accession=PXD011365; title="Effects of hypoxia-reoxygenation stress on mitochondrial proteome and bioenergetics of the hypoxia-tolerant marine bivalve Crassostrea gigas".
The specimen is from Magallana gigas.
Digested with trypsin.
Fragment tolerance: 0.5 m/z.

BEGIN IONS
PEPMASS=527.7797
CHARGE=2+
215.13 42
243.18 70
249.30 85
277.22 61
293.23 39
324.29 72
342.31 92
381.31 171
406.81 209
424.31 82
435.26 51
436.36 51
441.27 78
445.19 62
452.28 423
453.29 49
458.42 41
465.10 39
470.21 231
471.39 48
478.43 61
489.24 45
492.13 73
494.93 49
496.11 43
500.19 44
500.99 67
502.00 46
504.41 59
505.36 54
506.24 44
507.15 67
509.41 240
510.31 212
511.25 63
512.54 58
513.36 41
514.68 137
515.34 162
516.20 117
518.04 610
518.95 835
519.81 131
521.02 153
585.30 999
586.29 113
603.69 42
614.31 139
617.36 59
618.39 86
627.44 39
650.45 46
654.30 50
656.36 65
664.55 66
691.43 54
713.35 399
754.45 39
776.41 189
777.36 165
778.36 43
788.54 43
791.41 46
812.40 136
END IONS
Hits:
  ELVGAPDTPR (0.90)
PTMs: none
Theoretical neutral mass: 1053.5455 Da
Precursor mass error: -0.6 ppm
Matched intensity: 49%
Bond coverage: 4 of 9
Observed mass: 1053.545 Da
Peak labels:
585.30	y5
656.36	y6
713.35	y7
812.40	y8
406.81	y8²⁺
243.18	b2
342.31	b3
470.21	b5
324.29	b3-H2O
381.31	b4-H2O
452.28	b5-H2O
215.13	a2
654.30	a7
518.95	precursor-H2O²⁺
453.29	b5-H2O iso1
471.39	b5 iso1
586.29	y5 iso1